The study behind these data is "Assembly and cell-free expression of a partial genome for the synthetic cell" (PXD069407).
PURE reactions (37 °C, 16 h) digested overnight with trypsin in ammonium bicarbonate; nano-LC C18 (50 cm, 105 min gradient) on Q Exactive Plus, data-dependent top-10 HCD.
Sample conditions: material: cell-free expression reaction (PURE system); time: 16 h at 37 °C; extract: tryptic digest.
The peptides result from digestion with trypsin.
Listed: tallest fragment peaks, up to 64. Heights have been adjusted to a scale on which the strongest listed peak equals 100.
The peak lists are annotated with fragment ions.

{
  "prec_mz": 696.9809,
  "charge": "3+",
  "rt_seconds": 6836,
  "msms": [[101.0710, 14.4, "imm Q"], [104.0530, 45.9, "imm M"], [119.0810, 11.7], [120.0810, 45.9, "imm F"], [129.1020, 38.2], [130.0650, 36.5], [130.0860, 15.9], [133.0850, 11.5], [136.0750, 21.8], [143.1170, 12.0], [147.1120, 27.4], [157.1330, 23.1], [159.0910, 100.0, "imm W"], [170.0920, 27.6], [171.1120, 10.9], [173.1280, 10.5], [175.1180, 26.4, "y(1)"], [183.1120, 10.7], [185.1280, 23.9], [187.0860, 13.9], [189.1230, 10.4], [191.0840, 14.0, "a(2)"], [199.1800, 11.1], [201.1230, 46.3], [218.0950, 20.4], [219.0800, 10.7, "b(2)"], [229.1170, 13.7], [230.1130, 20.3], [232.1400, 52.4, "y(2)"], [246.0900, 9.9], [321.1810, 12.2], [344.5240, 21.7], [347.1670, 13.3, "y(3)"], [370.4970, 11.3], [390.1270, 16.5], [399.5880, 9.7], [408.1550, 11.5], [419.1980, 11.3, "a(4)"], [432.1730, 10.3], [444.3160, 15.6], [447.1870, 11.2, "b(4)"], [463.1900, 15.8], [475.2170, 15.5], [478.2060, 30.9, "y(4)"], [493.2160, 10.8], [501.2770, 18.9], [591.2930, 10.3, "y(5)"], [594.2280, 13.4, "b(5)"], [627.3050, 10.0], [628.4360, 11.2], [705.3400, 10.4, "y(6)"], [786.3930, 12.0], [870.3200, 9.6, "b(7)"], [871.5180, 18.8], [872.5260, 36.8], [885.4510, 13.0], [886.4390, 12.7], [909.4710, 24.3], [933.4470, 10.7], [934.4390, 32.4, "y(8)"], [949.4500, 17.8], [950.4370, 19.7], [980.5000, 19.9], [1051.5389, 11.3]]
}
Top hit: MSDIM[Oxidation]FEWVTQNIMN[Deamidated]GR
Confidence: 90%
Also possible: M[Oxidation]SDIMFEWVTQNIMN[Deamidated]GR (prob. 5%)
The site of the modification is ambiguous.
Theoretical neutral mass: 2087.9115 Da; Error: +4.5 ppm; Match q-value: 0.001; Protein match: CDP-diacylglycerol--serine O-phosphatidyltransferase PssA (pssA, P23830); Residues: 179-195; Neutral mass: 2087.921 Da; Residues the ladder does not order: M1-S2, D3-I4, F6-E7, W8-V9, T10-Q11